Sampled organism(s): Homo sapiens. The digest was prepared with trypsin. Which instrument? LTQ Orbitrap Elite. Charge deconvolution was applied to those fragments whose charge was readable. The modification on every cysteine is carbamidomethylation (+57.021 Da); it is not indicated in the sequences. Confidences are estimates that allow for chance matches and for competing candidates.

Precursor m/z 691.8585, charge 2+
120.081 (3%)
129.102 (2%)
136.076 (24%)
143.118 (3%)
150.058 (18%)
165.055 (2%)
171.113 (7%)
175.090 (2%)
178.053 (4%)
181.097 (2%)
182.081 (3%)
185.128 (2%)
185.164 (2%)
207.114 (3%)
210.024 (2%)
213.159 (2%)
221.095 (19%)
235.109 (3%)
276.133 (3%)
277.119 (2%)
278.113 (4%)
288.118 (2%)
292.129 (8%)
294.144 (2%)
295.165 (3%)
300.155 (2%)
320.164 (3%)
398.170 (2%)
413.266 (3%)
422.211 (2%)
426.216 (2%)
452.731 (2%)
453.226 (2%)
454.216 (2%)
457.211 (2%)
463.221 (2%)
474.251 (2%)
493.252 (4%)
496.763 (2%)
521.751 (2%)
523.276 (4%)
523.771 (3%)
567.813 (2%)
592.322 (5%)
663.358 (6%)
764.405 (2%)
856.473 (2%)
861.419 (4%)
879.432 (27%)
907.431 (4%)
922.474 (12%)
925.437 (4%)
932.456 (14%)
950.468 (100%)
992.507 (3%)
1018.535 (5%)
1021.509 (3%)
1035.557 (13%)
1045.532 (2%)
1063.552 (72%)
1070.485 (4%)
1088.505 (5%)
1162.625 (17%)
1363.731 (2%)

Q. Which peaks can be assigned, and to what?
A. y1 +M = 150.058, y2 +A = 221.095, y3 +V = 320.164, b2 +GL = 171.113, b5 +GHQ = 493.252, b6 +V = 592.322, b7 +A = 663.358, b8 +T = 764.405, b9 +D = 879.432, b10 +A = 950.468, b11 +L = 1063.552, b12 +V = 1162.625, b9-H2O = 861.419, b10-H2O = 932.456, b11-H2O++ = 523.276, b11-NH3++ = 523.771, a2 = 143.118, a10 = 922.474, a11 = 1035.557, internal-AL = 185.128, internal-LV-CO = 185.164, internal-LV = 213.159, internal-ATD = 288.118, internal-DAL = 300.155

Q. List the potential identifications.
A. GLGHQVATDALVAM
Probability correct: 99%

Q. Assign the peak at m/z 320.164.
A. m/z 320.164 represents y3, namely the last 3 residues (VAM), charge 1+.

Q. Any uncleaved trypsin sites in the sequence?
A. No.